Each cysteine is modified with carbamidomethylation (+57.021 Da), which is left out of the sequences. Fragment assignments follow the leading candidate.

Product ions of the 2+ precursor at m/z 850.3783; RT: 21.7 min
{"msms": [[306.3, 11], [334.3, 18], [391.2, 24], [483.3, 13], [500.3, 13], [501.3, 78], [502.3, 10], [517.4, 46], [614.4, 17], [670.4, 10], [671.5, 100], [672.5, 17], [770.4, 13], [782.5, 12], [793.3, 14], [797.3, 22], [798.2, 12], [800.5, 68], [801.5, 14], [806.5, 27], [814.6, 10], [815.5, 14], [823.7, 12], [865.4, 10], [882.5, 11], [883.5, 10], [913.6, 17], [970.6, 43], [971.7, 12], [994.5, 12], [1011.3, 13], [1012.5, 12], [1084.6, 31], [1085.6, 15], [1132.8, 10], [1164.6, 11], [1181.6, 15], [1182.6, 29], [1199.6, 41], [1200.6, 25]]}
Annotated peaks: 671.5 = y7; 501.3 = y5 or b7; 800.5 = y8; 970.6 = y10; 1199.6 = y12; 1084.6 = y11; 1182.6 = b14-17 or y12-17; 1200.6 = y12+i; 614.4 = y6; 672.5 = y7+i; 913.6 = y9; 1181.6 = b14-18; 1085.6 = y11+i; 801.5 = y8+i; 770.4 = b10-17; 483.3 = b7-18 or y5-18; 971.7 = y10+i; 782.5 = y8-18; 882.5 = b11-18
Peptide: GGGGSGQDNGLEGLGSDGR[Label:13C(6)15N(4)] - almost certain
Modifications: a heavy SILAC label on R19; Chemical formula: C58[13C]6H104N20[15N]4O30; Calculated mass: 1698.7433 Da; Error: -0.7 ppm; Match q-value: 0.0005; From protein: U1 small nuclear ribonucleoprotein 70 kDa (Snrnp70, Q62376); Location: 404-422; Organism: Mus musculus; Observed mass: 1698.742 Da

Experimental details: Source organism: Mus musculus. The study asks whether TET1 has catalytic activity-independent functions at bivalent genes in mouse embryonic stem cells by mapping its protein interactome. FLAG-tagged TET1 immunoprecipitates were compared with empty-vector immunoprecipitates by SILAC, in two label-swapped biological replicates. Experimental condition: material: embryonic stem cells; silac mix: empty vector IP (light) vs Tet1 FLAG IP (heavy). Digestion was done with trypsin. Instrument: LTQ Orbitrap Velos; fragmentation: CID. Fragment masses are of low resolution, good to about 0.5 m/z.